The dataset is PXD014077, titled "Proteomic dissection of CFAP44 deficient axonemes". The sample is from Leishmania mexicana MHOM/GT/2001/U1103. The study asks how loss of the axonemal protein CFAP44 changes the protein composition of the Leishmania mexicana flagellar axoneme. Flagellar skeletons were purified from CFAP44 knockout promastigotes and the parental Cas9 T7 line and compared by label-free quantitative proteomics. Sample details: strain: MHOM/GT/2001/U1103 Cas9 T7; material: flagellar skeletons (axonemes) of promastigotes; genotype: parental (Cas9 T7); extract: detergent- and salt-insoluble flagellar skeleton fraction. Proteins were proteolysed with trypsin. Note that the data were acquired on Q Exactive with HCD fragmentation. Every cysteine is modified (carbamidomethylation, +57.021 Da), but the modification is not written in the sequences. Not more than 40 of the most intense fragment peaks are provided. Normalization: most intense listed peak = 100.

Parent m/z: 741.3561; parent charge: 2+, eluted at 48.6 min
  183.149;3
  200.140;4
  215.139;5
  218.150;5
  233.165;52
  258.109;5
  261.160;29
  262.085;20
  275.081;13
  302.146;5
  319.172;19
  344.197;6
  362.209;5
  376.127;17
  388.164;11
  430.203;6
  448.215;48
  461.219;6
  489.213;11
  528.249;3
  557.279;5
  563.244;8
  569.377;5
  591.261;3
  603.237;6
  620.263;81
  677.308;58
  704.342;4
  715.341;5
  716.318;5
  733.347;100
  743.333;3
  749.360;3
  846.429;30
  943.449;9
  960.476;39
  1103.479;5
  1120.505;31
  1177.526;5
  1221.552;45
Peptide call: FLTCNIIGDESGR
Certainty: 0.99
Mods: only the fixed ones; Chemical formula: C62H100N18O22S; Theoretical neutral mass: 1480.6980 Da; Mass error: -0.3 ppm; Matched intensity: 85%; Backbone bonds with an ion: 9 of 12; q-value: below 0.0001; Organism: Leishmania mexicana; Precursor neutral mass: 1480.698 Da; Residues the ladder does not order: F1-L2, S11-R13
Annotated peaks: [(215.139, "int. LT"), (233.165, "a2"), (261.160, "b2"), (262.085, "int. TC"), (275.081, "int. CN"), (302.146, "y3-NH3"), (319.172, "y3"), (344.197, "b3-H2O"), (362.209, "b3"), (376.127, "int. TCN"), (388.164, "int. CNI"), (430.203, "y4-H2O"), (448.215, "y4"), (489.213, "int. LTCN"), (563.244, "y5"), (603.237, "y6-NH3"), (620.263, "y6"), (715.341, "y7-H2O"), (716.318, "y7-NH3"), (733.347, "y7"), (749.360, "b6"), (846.429, "y8"), (943.449, "y9-NH3"), (960.476, "y9"), (1103.479, "y10-NH3"), (1120.505, "y10"), (1221.552, "y11")]